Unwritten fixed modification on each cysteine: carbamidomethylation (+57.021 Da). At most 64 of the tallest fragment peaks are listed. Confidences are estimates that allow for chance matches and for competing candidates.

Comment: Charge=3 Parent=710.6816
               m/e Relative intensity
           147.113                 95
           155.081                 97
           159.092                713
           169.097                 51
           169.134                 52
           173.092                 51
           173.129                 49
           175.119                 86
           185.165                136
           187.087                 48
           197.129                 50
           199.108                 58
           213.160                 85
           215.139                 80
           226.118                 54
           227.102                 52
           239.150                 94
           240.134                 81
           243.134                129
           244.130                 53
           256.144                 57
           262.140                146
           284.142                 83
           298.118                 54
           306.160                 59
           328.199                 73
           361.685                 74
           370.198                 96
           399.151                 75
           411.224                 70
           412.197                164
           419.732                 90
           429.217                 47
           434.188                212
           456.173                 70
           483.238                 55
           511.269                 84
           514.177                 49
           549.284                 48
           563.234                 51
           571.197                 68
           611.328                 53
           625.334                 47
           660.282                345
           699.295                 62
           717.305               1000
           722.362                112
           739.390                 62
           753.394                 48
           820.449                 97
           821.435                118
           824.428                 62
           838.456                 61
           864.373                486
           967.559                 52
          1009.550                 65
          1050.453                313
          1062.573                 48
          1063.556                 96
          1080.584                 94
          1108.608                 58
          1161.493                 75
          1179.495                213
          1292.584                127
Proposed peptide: QKAPWQVLEWFGPEGDDK, firm, 99%
Modifications: none
Molecular formula: C99H140N24O29
Mass error: +0.5 ppm
Matched intensity: 86%
Backbone bonds with an ion: 13 of 17
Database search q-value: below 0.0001
Protein: 5'-nucleotidase family protein (MXAN_2661, Q1D8Z3)
Position in protein: 266-283
Annotation: y1 = 147.113, internal GP = 155.081, imm(W) = 159.092, internal AP = 169.097, internal VL-CO = 185.165, internal PE-CO = 199.108, internal VL = 213.160, internal LE-CO = 215.139, internal PE = 227.102, b2-H2O = 239.150, b2-NH3 = 240.134, internal LE = 243.134, y2-H2O = 244.130, internal PW-CO = 256.144, y2 = 262.140, internal PW = 284.142, b3 = 328.199, b6-NH3 2+ = 361.685, b6 2+ = 370.198, internal PEGD = 399.151, internal PWQ = 412.197, b7 2+ = 419.732, y4 = 434.188, internal APWQ = 483.238, internal PWQV = 511.269, internal PEGDD = 514.177, y5 = 563.234, b5 = 611.328, y6 = 660.282, y7-H2O = 699.295, y7 = 717.305, b6-NH3 = 722.362, b6 = 739.390, internal PWQVLE = 753.394, b7-H2O = 820.449, b7-NH3 = 821.435, b7 = 838.456, y8 = 864.373, y9 = 1050.453, b9-H2O = 1062.573, b9-NH3 = 1063.556, b9 = 1080.584, y10-H2O = 1161.493, y10 = 1179.495, y11 = 1292.584

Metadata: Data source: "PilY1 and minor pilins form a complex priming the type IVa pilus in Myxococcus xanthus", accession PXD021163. In terms of species, the sample is from Myxococcus xanthus DK 1622. Recorded for this sample: strain: DK1622 derivative. Proteins were cut into peptides with trypsin. The peptides were measured on Q Exactive.